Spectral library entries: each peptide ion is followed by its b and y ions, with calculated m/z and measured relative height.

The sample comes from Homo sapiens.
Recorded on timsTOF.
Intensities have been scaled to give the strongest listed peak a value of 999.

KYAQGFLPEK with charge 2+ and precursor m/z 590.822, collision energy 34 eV
276.155	537	y(2)
363.203	556	b(3)
373.208	659	y(3)
486.292	999	y(4)
548.283	556	b(5)
633.361	481	y(5)
690.382	330	y(6)
695.351	565	b(6)
808.435	292	b(7)
818.441	434	y(7)
889.478	575	y(8)
905.488	481	b(8)
1034.531	443	b(9)
1052.541	471	y(9)

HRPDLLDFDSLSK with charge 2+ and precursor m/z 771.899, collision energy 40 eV
434.261	171	y(4)
506.247	463	b(4)
549.288	804	y(5)
696.356	609	y(6)
811.383	670	y(7)
847.442	743	b(7)
994.510	719	b(8)
1037.551	999	y(9)
1109.537	950	b(9)

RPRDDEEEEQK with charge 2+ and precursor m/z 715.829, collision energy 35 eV
525.289	434	b(4)
662.299	999	y(5)
898.401	202	b(7)
906.369	464	y(7)
1156.487	383	b(9)

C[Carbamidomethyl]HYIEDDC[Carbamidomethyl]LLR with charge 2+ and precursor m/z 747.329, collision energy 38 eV
461.160	495	b(3)
561.318	467	y(4)
574.244	477	b(4)
676.345	999	y(5)
791.372	962	y(6)
920.414	82	y(7)
933.341	623	b(7)
1033.498	852	y(8)
1196.562	458	y(9)

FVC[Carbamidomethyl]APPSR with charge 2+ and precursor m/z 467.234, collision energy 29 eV
247.144	584	b(2)
359.204	440	y(3)
407.175	307	b(3)
456.257	999	y(4)
527.294	702	y(5)
687.324	999	y(6)
786.393	271	y(7)

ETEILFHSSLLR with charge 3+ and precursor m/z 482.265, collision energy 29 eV
231.098	444	b(2)
356.709	637	y(6)++
401.287	637	y(3)
430.243	548	y(7)++
486.785	407	y(8)++
488.319	896	y(4)
543.327	444	y(9)++
575.351	540	y(5)
607.848	999	y(10)++
712.410	843	y(6)
733.377	207	b(6)
859.478	592	y(7)
972.562	229	y(8)

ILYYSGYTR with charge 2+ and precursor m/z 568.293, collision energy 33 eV
439.230	567	y(3)
496.251	687	y(4)
553.302	488	b(4)
583.283	424	y(5)
746.347	328	y(6)
909.410	999	y(7)
961.467	471	b(8)
1022.494	583	y(8)

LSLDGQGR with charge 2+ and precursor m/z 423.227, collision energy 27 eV
360.199	325	y(3)
417.220	552	y(4)
532.247	389	y(5)
645.331	837	y(6)
732.363	999	y(7)

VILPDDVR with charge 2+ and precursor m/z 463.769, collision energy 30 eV
213.160	503	b(2)
274.187	250	y(2)
389.214	180	y(3)
504.241	606	y(4)
601.294	831	y(5)
653.350	291	b(6)
714.378	999	y(6)
827.462	364	y(7)

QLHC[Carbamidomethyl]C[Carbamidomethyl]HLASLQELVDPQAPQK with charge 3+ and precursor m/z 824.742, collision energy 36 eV
275.171	570	y(2)
372.224	462	y(3)
443.261	528	y(4)
571.320	305	y(5)
668.373	768	y(6)
674.816	636	b(11)++
739.337	801	b(12)++
783.400	586	y(7)
795.879	570	b(13)++
818.949	413	y(15)++
836.329	396	b(6)
845.414	999	b(14)++
882.468	710	y(8)
902.927	520	b(15)++
949.413	603	b(7)
967.494	198	y(17)++
995.552	726	y(9)
1020.450	677	b(8)
1116.038	289	y(19)++
1124.595	223	y(10)
1252.653	743	y(11)
1348.625	322	b(11)

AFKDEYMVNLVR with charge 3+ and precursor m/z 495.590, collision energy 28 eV
274.187	441	y(2)
387.271	999	y(3)
462.235	407	b(4)
501.314	912	y(4)
512.268	597	y(8)++
591.277	320	b(5)
600.383	412	y(5)
731.423	539	y(6)
754.341	301	b(6)
885.381	179	b(7)
894.487	107	y(7)
1098.492	175	b(9)

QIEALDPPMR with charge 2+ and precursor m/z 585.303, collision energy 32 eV
371.193	999	b(3)
403.212	648	y(3)
500.265	686	y(4)
615.292	290	y(5)
670.341	397	b(6)
728.376	183	y(6)
799.413	930	y(7)
864.446	739	b(8)
928.456	442	y(8)
1041.540	648	y(9)

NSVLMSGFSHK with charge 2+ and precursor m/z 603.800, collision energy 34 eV
202.082	999	b(2)
284.172	447	y(2)
301.151	528	b(3)
371.204	709	y(3)
518.272	48	y(4)
545.275	457	b(5)
575.294	328	y(5)
632.307	43	b(6)
662.326	647	y(6)
689.329	347	b(7)
793.366	738	y(7)
906.450	989	y(8)
923.429	200	b(9)
1005.519	109	y(9)